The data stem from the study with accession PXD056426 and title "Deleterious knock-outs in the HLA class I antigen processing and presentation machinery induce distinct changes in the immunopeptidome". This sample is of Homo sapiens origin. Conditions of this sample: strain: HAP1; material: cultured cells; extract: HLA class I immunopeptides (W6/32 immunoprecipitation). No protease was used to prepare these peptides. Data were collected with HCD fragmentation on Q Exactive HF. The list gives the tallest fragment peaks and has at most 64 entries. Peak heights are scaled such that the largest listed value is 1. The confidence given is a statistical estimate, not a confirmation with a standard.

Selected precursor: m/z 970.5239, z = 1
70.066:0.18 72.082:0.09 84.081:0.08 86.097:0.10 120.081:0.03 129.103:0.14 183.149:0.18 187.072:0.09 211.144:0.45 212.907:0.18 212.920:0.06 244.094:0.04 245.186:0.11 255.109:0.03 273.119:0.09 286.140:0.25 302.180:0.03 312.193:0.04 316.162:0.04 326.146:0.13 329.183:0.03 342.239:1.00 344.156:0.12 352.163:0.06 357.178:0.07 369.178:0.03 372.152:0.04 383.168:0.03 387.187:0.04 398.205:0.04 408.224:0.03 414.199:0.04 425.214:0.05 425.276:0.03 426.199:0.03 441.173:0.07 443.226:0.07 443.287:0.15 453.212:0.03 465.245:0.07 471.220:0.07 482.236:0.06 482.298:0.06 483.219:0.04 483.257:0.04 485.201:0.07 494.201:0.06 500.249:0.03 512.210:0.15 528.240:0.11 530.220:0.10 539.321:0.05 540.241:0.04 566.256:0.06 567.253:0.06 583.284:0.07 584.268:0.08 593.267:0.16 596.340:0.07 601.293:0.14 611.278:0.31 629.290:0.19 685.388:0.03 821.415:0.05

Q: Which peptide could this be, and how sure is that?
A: GEVAGGGTPLL
Confidence: very strong

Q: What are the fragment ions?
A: 70.066 (immonium P) | 72.082 (immonium V) | 86.097 (immonium L/I) | 183.149 (int PL-CO) | 187.072 (b2) | 211.144 (int PL) | 245.186 (y2) | 273.119 (int GGGT) | 286.140 (b3) | 312.193 (int TPL) | 329.183 (a4) | 342.239 (y3) | 357.178 (b4) | 414.199 (b5) | 425.276 (y4-H2O) | 443.226 (a6) | 443.287 (y4) | 453.212 (b6-H2O) | 471.220 (b6) | 482.298 (y5-H2O) | 500.249 (a7) | 528.240 (b7) | 539.321 (y6-H2O) | 596.340 (y7-H2O) | 601.293 (a8) | 611.278 (b8-H2O) | 629.290 (b8) | 685.388 (y8) | 821.415 (b10-H2O)

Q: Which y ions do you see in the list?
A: y2, y3, y4 and y8.

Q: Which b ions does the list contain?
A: b2, b3, b4, b5, b6, b7 and b8.